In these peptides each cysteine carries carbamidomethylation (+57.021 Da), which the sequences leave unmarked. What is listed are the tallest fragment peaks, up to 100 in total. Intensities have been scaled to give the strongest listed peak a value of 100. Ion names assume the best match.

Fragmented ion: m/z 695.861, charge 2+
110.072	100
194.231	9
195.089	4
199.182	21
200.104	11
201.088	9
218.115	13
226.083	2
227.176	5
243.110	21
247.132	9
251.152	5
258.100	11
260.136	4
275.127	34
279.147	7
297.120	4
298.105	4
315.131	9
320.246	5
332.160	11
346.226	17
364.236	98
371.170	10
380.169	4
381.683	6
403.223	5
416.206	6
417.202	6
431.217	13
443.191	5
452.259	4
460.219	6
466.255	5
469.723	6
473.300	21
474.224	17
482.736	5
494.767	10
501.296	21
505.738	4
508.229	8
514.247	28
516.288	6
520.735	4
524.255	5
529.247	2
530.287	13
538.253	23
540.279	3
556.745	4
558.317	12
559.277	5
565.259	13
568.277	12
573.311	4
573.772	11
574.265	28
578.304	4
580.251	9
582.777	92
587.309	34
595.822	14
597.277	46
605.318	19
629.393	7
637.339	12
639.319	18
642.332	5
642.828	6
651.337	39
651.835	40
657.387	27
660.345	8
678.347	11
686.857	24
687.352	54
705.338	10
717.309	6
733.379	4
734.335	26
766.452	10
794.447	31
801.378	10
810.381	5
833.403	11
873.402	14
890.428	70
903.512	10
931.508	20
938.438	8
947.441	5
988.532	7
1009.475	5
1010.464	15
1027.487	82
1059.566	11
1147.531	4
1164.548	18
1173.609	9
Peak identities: 110.072 = immonium H | 195.089 = int. HG | 199.182 = a2 | 200.104 = y2-H2O | 201.088 = y2-NH3 | 218.115 = y2 | 227.176 = b2 | 243.110 = int. NQ | 247.132 = int. HH-CO | 251.152 = int. IH | 275.127 = int. HH | 315.131 = y3-NH3 | 332.160 = y3 | 346.226 = b3-H2O | 364.236 = b3 | 371.170 = int. GANQ | 380.169 = int. HGAN | 417.202 = y8²⁺ | 431.217 = int. HHGV | 443.191 = y5-NH3 | 460.219 = y5 | 466.255 = b8²⁺ | 473.300 = a4 | 494.767 = b9²⁺ | 501.296 = b4 | 505.738 = y10-NH3²⁺ | 514.247 = y10²⁺ | 530.287 = b10²⁺ | 558.317 = b5 | 574.265 = y11-NH3²⁺ | 578.304 = b11-H2O²⁺ | 580.251 = y6-NH3 | 582.777 = y11²⁺ | 587.309 = b11²⁺ | 597.277 = y6 | 629.393 = a6 | 639.319 = y12²⁺ | 642.332 = b12-H2O²⁺ | 642.828 = b12-NH3²⁺ | 651.337 = b12²⁺ | 651.835 = b12²⁺ 13C | 657.387 = b6 | 686.857 = parent-H2O²⁺ | 687.352 = parent-NH3²⁺ | 717.309 = y7-NH3 | 734.335 = y7 | 766.452 = a7 | 794.447 = b7 | 833.403 = y8 | 873.402 = y9-NH3 | 890.428 = y9 | 903.512 = a8 | 931.508 = b8 | 988.532 = b9 | 1010.464 = y10-NH3 | 1027.487 = y10 | 1059.566 = b10 | 1147.531 = y11-NH3 | 1164.548 = y11 | 1173.609 = b11
Likeliest peptide: LIHHGVHHGANQA
Estimated probability: 99%
Molecular formula: C60H91N23O16 | Protein's organism: Homo sapiens | Measured neutral mass: 1389.707 Da | Residues whose order the peaks leave open: none

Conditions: The sample was obtained from Homo sapiens. Experimental condition: material: saliva; clinical group: healthy. Fragmented using HCD.